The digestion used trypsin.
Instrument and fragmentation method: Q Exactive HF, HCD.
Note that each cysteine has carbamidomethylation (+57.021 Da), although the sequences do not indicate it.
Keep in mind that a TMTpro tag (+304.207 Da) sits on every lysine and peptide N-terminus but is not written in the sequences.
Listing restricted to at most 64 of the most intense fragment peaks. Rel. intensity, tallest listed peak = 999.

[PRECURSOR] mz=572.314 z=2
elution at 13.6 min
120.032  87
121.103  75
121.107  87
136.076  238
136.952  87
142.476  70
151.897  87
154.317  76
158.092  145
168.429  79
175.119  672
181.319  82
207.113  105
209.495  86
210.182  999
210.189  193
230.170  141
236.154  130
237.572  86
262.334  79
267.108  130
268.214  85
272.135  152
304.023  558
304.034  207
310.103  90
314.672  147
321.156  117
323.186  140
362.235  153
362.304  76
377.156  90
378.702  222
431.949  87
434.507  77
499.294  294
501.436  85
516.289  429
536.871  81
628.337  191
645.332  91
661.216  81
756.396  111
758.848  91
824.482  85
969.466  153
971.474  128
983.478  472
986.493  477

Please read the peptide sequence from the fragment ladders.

Precursor at m/z 572.314 and 2+, hence neutral mass 1142.613 Da.

y ladder (C-terminus first), start = water + proton (19.018):
y1 175.119: +156.101 = R
y 516.289: +341.170 = residues left unassigned
y 645.332: +129.043 = E
Last y ion to whole peptide (MH+): 498.29 = maybe G + H, after taking off the terminal +304.21; order not shown

Series: b; read from: N-terminus; start: a proton (1.007):
b1 362.235: +361.228 = G with the terminal +304.21
b2 499.294: +137.059 = H
b3 628.337: +129.043 = E
b4 756.396: +128.059 = Q
From: last b ion; to: whole peptide (MH+ - H2O); difference: 369.21 = residues left unassigned

Joining the ladders at b 756.396 and y 175.119: 213.11 = maybe G + R, or N + V; order not shown

The steps fix GHEQ[213.11]R, where a mass stands for residues that they leave open.

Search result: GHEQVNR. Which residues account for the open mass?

VN accounts for the 213.11 gap (calc. 213.111).
The whole peptide comes to 1142.612 Da, against 1142.613 measured.

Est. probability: 95%
Peak annotations: 158.092 [y1-NH3] | 175.119 [y1] | 272.135 [y2-NH3] | 362.235 [b1] | 378.702 [b4++] | 499.294 [b2] | 516.289 [y4] | 628.337 [b3] | 645.332 [y5] | 756.396 [b4]